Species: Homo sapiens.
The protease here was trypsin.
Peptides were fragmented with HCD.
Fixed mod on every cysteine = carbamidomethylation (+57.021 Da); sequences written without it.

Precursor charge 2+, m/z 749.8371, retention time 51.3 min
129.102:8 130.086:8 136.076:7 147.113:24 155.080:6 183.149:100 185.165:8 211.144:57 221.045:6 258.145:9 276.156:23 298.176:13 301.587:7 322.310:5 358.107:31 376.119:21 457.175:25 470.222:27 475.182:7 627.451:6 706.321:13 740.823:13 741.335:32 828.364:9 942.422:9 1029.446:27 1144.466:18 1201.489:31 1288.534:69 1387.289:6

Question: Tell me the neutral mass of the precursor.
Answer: 1497.660 Da, obtained as 2 × (m/z − 1.00728).

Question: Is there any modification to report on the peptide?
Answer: Yes, namely deamidation on N5.

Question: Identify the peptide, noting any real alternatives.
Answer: PLSGN[+0.9840]SNSSGSESFK [almost certain]

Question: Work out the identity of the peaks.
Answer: {"y1": 147.113, "y7": 741.335, "y8": 828.364, "y9": 942.422, "y10": 1029.446, "y11": 1144.466, "y12": 1201.489, "y13": 1288.534, "b2": 211.144, "b3": 298.176, "b5": 470.222, "y1-H2O": 129.102, "y1-NH3": 130.086, "a2": 183.149, "parent-H2O^2+": 740.823, "int. LSG": 258.145}

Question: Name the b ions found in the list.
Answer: b2, b3 and b5.

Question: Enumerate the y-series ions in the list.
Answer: y1, y7, y8, y9, y10, y11, y12 and y13.